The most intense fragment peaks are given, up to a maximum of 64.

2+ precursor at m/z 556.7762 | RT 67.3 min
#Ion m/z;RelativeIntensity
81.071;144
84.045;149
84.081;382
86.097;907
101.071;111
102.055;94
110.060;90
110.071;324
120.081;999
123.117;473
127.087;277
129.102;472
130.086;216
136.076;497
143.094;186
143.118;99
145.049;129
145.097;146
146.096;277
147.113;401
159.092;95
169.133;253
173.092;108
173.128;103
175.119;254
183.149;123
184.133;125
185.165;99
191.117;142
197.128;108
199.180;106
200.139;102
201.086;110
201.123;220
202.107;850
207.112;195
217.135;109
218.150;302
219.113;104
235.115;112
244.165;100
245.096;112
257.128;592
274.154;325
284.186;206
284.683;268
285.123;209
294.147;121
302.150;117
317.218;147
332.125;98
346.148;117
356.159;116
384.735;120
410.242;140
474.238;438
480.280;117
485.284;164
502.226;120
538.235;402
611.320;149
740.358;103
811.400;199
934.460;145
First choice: [Delta:H(2)C(2)]-QFAEMYVAK
Confidence: 80%
Could also be: something unlisted (confidence 20%)
Fragment assignments: immonium E-H2O at 84.045, immonium K-NH3 at 84.081, immonium Q at 101.071, immonium E at 102.055, immonium F at 120.081, a1 at 127.087, y1-H2O at 129.102, y1-NH3 at 130.086, immonium Y at 136.076, y1 at 147.113, y2-H2O at 200.139, y2-NH3 at 201.123, y2 at 218.150, a2 at 274.154, b2-NH3 at 285.123, b2 at 302.150, y3 at 317.218, AEM internal at 332.125, b3-NH3 at 356.159, y4 at 480.280, b4 at 502.226, y5 at 611.320, y6 at 740.358, y7 at 811.400

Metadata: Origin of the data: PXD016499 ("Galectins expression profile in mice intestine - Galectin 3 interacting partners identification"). The material is from Mus musculus. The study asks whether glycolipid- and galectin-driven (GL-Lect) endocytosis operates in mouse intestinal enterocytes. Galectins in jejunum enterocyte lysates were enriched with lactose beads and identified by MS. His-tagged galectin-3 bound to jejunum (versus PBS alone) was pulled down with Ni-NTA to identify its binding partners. Recorded for this sample: strain: C57BL/6; material: jejunum enterocytes. Digestion: trypsin. The data were collected using HCD fragmentation.